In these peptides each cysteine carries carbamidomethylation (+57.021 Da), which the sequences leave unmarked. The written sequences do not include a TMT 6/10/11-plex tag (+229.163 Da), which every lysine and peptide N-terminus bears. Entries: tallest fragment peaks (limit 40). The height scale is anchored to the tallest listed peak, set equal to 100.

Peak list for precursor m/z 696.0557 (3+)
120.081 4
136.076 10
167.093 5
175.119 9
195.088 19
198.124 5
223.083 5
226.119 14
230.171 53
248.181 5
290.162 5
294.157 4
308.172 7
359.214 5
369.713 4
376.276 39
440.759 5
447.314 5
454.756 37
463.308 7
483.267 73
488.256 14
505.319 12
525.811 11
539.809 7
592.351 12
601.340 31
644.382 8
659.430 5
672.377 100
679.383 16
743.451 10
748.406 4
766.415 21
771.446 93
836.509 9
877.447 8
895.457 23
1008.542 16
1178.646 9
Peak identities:
y1: 376.276
y2: 505.319
y3: 592.351
y4: 679.383
y5: 766.415
y6: 895.457
y7: 1008.542
y9: 1178.646
b1: 359.214
b2: 488.256
b3: 601.340
b4: 672.377
b5: 771.446
b6++: 454.756
b7++: 483.267
b8++: 539.809
y5-H2O: 748.406
y6-H2O: 877.447
a4: 644.382
a5: 743.451
int(HG-CO): 167.093
int(HG): 195.088
int(VHG): 294.157
int(AVH): 308.172
tag ion: 230.171
Proposed sequence: EELAVHGLLESSSEK
How sure: secure
Modified residues: only the fixed ones; Chemical formula: C85[13C]8H154N20[15N]2O31; Cleavages seen: 14 of 14; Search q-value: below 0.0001; Protein match: Transforming acidic coiled-coil-containing protein 1 (Tacc1, Q6Y685); Observed mass: 2085.145 Da; Order not shown by the fragments: none

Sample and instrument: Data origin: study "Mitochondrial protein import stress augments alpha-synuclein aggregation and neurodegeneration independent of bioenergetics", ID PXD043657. The sample was prepared from Mus musculus. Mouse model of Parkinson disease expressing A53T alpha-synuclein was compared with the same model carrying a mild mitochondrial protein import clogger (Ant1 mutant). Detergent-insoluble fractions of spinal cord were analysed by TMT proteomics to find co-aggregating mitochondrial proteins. Triton X-100 insoluble spinal cord fraction, EasyPep trypsin/Lys-C digestion, TMT labelling, pooled, high-pH reversed-phase fractionation into 8 fractions, 135 min nanoLC gradient, Orbitrap Fusion Lumos, MS2 at 50k resolution. Recorded for this sample: material: spinal cord, Triton X-100 insoluble fraction; extract: 0.5% Triton X-100 insoluble fraction. The digest was prepared with trypsin. Spectra were acquired on Orbitrap Fusion Lumos.